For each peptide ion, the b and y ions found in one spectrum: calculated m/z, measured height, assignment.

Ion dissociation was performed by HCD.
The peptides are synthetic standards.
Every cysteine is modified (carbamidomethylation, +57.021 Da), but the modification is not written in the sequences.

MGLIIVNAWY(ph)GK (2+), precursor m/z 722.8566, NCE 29
147.113 3 y1
189.069 25 b2
204.134 5 y2
302.153 88 b3
415.237 41 b4
447.164 24 y3
528.321 11 b5
627.390 3 b6
633.243 26 y4
704.280 23 y5
812.470 1 b8
818.323 56 y6
917.392 88 y7
1030.476 100 y8
1143.560 33 y9
1256.644 2 y10
1313.665 7 y11

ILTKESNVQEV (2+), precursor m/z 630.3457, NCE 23
118.086 10 y1
227.175 54 b2
247.129 40 y2
328.223 8 b3
375.187 33 y3
393.721 2 b7++
443.256 11 b8++
456.318 3 b4
474.256 6 y4
507.285 52 b9++
517.262 3 y9++
571.806 100 b10++
573.804 6 y10++
585.361 7 b5
588.299 4 y5
672.393 11 b6
675.331 2 y6
786.436 27 b7
804.373 2 y7
885.504 90 b8
932.468 8 y8
1013.563 91 b9
1033.516 70 y9
1142.605 12 b10
1146.600 8 y10

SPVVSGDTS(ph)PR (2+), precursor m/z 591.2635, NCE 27
175.119 10 y1
185.092 30 b2
272.172 10 y2
284.160 70 b3
383.229 38 b4
449.687 5 y8++
470.261 34 b5
547.748 16 y10++
712.266 26 y6
743.357 4 b8
799.298 100 y7
898.367 66 y8
997.435 19 y9

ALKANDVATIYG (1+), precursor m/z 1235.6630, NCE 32
185.128 24 b2
313.223 36 b3
384.261 86 b4
498.303 41 b5
613.330 100 b6
712.399 68 b7
783.436 40 b8
884.484 42 b9
997.568 28 b10

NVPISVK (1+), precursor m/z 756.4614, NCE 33
147.113 11 y1
214.119 12 b2
246.181 5 y2
311.171 11 b3
333.213 32 y3
424.255 3 b4
446.297 3 y4
511.287 3 b5
543.350 100 y5
642.419 3 y6

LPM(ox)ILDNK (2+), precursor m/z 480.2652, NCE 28
147.113 3 y1
211.144 4 b2
261.156 27 y2
358.180 7 b3
375.197 2 y6++
376.183 3 y3
423.723 100 y7++
471.264 8 b4
489.267 7 y4
584.348 2 b5
602.351 10 y5
699.375 10 b6
749.386 12 y6
846.439 12 y7

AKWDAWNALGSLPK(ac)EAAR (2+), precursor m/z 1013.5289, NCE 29
175.119 9 y1
200.139 17 b2
246.156 7 y2
317.193 13 y3
386.219 15 b3
446.236 8 y4
501.246 23 b4
572.283 17 b5
713.394 73 y6
758.362 19 b6
826.478 16 y7
872.405 9 b7
913.510 20 y8
943.442 16 b8
970.532 100 y9
978.010 6 y17++
1056.526 15 b9
1083.616 58 y10
1113.548 4 b10
1154.653 46 y11
1200.580 4 b11
1268.696 59 y12
1313.664 9 b12
1454.775 28 y13
1525.812 13 y14
1640.839 11 y15
1826.918 2 y16

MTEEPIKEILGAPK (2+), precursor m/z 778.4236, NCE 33
147.113 15 y1
233.095 18 b2
244.166 100 y2
315.203 6 y3
362.138 13 b3
372.224 15 y4
428.269 2 y8++
484.811 1 y9++
485.308 11 y5
491.181 11 b4
533.337 21 y10++
588.233 2 b5
597.858 5 y11++
598.392 9 y6
662.380 6 y12++
701.317 3 b6
712.903 12 y13++
727.435 9 y7
829.412 1 b7
855.530 12 y8
958.455 5 b8
968.614 5 y9
1065.667 35 y10
1071.539 4 b9
1184.623 2 b10
1194.709 4 y11
1241.645 2 b11
1312.682 7 b12
1323.752 5 y12
1424.800 1 y13